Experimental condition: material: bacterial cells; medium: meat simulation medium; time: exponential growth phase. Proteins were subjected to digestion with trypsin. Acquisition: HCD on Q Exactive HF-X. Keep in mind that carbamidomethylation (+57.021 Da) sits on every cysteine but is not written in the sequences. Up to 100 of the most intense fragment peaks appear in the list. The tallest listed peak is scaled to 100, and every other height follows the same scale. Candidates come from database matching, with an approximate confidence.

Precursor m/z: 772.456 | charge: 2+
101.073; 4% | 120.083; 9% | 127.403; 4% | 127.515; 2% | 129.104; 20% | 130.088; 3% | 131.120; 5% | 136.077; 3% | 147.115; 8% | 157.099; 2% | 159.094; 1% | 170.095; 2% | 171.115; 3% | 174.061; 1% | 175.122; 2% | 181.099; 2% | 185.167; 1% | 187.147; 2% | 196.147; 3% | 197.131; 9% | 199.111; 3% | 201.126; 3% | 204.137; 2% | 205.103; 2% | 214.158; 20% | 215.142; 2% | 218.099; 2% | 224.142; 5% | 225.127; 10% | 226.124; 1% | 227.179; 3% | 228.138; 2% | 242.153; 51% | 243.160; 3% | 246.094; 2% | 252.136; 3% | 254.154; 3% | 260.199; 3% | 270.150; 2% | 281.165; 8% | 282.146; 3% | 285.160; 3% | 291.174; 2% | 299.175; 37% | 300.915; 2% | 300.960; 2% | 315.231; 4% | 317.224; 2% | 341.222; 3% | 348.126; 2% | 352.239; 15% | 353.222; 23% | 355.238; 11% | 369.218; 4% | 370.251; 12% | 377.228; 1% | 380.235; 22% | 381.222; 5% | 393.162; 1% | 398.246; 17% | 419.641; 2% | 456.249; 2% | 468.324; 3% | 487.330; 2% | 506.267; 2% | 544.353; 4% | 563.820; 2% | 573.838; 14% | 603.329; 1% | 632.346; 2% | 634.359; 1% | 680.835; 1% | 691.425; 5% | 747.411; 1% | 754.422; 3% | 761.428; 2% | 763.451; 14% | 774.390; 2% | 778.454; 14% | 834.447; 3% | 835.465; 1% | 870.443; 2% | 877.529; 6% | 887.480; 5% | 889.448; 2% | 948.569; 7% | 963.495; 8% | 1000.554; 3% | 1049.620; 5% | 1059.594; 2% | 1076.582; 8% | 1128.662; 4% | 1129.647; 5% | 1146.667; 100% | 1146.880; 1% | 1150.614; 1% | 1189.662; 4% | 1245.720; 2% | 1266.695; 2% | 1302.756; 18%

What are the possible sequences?
QLGVPTAVSFGNLLK [secure]

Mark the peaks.
| m/z | ion |
|---|---|
| 1146.667 | y11 |
| 242.153 | b2 |
| 299.175 | b3 |
| 380.235 | b4-18 |
| 129.104 | y1-18 |
| 214.158 | a2 |
| 1302.756 | y13 |
| 398.246 | b4 |
| 763.451 | precursor-18^2 |
| 778.454 | y7 |
| 573.838 | y11^2 |
| 370.251 | a4 |
| 225.127 | b2-17 |
| 197.131 | internal VP |
| 120.083 | immonium F |
| 281.165 | b3-18 |
| 147.115 | y1 |
| 948.569 | y9 |
| 877.529 | y8 |
| 691.425 | y6 |
| 1129.647 | y11-17 |
| 224.142 | b2-18 |
| 381.222 | b4-17 |
| 1049.620 | y10 |
| 101.073 | a1 |
| 369.218 | internal VPTA |
| 544.353 | y5 |
| 1128.662 | y11-18 |
| 282.146 | b3-17 |
| 252.136 | internal PTA-18 |
| 227.179 | internal LL |
| 130.088 | y1-17 |
| 260.199 | y2 |
| 1000.554 | b10 |
| 285.160 | internal GNL |
| 171.115 | internal LG |
| 341.222 | internal NLL |
| 254.154 | internal GVP |
| 199.111 | internal PT |
| 270.150 | internal PTA |
| 761.428 | y7-17 |
| 181.099 | internal PT-18 |
| 157.099 | internal GV |
| 487.330 | y4 |
| 456.249 | internal PTAVS |
| 1266.695 | b13-18 |
| 228.138 | internal NL |
Another precursor seems to contribute: LQLLIESQLEMVK (2+, m/z 772.45): b3 355.238, y3 377.228, b4 468.324, y4 506.267, y7 834.447, y8 963.495, y9 1076.582, y10 1189.662